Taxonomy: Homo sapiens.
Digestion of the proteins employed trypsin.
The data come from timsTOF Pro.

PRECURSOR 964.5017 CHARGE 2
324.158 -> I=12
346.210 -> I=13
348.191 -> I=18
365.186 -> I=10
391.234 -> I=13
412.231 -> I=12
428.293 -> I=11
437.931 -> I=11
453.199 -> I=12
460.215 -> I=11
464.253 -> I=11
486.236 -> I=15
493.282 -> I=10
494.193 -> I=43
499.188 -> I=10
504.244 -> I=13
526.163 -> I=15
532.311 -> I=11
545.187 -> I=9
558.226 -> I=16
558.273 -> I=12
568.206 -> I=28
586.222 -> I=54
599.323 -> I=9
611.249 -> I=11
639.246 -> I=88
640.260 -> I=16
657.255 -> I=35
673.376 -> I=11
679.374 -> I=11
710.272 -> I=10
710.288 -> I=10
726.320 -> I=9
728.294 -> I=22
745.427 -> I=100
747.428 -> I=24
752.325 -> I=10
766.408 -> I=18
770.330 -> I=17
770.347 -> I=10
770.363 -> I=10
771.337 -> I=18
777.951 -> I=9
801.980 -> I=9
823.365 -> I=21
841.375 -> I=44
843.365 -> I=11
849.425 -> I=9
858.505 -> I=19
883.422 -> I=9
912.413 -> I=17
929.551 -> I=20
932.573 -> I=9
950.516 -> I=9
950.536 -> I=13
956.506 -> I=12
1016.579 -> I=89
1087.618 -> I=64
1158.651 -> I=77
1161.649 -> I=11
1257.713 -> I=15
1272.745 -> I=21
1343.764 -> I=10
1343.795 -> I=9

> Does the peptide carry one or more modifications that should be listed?
Yes, it has trioxidation on C4.

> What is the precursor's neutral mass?
1926.989 Da, the result of (m/z minus 1.00728) times 2.

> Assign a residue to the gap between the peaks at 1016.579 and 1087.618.
Observed difference: 71.039. Matching residue: alanine (A). Residue mass: 71.037.

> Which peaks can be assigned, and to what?
- 365.186: y3
- 464.253: y4
- 745.427: y7
- 858.505: y8
- 929.551: y9
- 1016.579: y10
- 1087.618: y11
- 1158.651: y12
- 348.191: b3
- 499.188: b4
- 586.222: b5
- 657.255: b6
- 770.347: b7
- 841.375: b8
- 912.413: b9
- 568.206: b5-18
- 639.246: b6-18
- 752.325: b7-18
- 823.365: b8-18
- 558.226: a5
- 599.323: PALVMS internal

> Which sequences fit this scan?
YAIC(triox)SALAASALPALVMSK [0.90]

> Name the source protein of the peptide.
Large ribosomal subunit protein uL4 (RPL4, P36578), residues 122 to 140.

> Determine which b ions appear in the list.
b3, b4, b5, b6, b7, b8 and b9.

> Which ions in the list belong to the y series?
y3, y4, y7, y8, y9, y10, y11 and y12.